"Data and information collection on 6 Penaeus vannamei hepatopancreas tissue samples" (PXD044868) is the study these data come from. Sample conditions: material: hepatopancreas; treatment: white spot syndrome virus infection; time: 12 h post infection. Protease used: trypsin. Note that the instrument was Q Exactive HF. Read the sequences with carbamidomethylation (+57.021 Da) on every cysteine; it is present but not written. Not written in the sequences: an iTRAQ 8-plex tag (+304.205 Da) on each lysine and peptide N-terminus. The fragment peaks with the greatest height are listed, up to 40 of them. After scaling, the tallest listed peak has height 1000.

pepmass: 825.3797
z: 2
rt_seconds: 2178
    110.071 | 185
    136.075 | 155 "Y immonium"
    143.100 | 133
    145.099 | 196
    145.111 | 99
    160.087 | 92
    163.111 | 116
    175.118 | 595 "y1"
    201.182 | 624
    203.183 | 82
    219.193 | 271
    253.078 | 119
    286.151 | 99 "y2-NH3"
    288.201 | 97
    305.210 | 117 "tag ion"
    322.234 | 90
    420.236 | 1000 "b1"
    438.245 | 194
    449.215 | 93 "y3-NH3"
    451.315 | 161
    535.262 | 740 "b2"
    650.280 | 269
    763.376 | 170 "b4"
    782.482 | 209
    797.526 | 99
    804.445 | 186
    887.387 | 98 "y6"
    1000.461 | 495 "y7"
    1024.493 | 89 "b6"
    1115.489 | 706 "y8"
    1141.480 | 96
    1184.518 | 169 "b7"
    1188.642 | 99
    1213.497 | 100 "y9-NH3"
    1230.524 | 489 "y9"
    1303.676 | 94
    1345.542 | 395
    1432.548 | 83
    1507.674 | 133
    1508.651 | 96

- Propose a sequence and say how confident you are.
  DN[Deamidated]DIFNCYQR
Posterior probability: 0.99